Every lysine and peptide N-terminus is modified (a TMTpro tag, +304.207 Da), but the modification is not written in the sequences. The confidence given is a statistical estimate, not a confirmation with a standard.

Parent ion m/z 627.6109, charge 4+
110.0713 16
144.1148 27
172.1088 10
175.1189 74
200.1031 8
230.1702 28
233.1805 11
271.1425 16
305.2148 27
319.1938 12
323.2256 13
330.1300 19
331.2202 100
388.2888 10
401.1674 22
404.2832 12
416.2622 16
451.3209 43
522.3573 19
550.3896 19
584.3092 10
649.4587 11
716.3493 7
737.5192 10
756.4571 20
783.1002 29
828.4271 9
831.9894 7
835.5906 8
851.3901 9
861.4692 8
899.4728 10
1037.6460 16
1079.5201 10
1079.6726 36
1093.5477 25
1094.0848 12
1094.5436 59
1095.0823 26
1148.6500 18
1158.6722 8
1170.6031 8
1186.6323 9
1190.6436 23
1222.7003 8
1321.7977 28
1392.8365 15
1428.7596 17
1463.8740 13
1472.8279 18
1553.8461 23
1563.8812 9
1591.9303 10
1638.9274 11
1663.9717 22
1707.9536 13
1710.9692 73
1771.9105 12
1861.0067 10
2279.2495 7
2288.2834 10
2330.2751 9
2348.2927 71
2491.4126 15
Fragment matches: 175.12 y1; 271.14 internal AAQ; 305.21 whole tag; 331.22 y2; 737.52 b1; 828.43 y7-NH3; 831.99 b10++; 899.47 y8-NH3; 1079.67 b4; 1186.63 y11; 1321.80 b6; 1392.84 b7; 1428.76 y13; 1463.87 b8; 1591.93 b9
Putative IDs:
1) KVQDLEAAQALAQSDRR	99%
Modifications: only the fixed ones; Formula: C94[13C]14H185N29[15N]4O34; Explained intensity: 30%; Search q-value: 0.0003; Source protein: Unconventional myosin-Vb (Myo5b, P21271); Protein positions: 1403-1419; Species: Mus musculus; Neutral mass: 2506.414 Da; Order not shown by the fragments: V2-D4, L5-E6, L11-D15

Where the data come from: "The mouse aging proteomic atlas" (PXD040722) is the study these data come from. Taxon: Mus musculus. Sample conditions: strain: C57BL/6J; genotype: wild type; mixed in run: ages 6, 15, 24 and 30 months. Digestion: trypsin. MS instrument: Orbitrap Fusion Lumos.